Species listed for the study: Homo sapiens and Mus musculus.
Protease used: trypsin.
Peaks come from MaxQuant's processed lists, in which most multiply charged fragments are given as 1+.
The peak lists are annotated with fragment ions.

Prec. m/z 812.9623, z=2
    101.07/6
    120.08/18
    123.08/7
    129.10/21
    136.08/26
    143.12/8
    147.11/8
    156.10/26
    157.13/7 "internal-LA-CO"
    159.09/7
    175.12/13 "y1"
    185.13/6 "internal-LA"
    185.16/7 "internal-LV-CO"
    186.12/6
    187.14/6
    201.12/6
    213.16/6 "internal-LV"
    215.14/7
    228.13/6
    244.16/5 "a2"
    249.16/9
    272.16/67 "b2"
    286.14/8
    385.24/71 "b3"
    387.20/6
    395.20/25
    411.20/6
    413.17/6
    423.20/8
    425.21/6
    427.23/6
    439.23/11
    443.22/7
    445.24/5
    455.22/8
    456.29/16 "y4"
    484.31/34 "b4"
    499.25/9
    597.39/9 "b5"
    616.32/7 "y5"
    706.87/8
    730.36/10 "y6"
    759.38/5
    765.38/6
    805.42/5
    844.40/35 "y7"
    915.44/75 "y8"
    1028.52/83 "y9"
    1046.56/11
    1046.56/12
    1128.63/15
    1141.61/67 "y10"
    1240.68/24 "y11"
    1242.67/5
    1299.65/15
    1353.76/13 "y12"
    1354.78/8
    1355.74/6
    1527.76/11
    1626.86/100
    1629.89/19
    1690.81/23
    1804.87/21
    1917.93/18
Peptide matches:
  AK(lac)LVILANNC(cam)PALR (leaning)